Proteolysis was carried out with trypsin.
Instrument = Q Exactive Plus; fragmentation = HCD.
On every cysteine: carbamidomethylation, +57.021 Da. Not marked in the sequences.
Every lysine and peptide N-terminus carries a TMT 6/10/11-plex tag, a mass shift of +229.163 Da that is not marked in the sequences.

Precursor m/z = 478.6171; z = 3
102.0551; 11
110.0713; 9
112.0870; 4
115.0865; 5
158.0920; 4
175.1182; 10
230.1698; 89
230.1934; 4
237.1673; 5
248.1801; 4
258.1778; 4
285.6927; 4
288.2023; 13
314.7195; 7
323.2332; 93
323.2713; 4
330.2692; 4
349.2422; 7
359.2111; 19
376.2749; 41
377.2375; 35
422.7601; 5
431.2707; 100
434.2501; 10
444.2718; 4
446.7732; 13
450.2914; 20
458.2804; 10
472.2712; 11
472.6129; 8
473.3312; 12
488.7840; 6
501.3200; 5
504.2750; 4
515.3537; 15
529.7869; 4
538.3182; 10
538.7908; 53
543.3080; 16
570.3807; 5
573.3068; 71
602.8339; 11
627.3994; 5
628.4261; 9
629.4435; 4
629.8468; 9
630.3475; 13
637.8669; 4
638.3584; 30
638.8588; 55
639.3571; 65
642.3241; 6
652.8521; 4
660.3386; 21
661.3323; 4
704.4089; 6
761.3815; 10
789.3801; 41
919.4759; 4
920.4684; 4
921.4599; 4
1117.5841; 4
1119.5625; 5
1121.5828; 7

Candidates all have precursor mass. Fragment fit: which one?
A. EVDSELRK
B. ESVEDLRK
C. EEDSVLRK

Best fit: A

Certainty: firm
What each peak is:
- 376.2749: y1
- 323.2332: y3++
- 431.2707: y5++
- 488.7840: y6++
- 538.3182: y7++
- 359.2111: b1
- 458.2804: b2
- 573.3068: b3
- 660.3386: b4
- 789.3801: b5
- 529.7869: b7++
- 515.3537: y2-NH3
- 258.1778: y2-NH3++
- 314.7195: y3-NH3++
- 422.7601: y5-NH3++
- 642.3241: b4-H2O
- 761.3815: a5
- 472.6129: precursor-H2O+++
- 102.0551: imm E
- 112.0870: imm R-NH3
- 230.1698: cleaved tag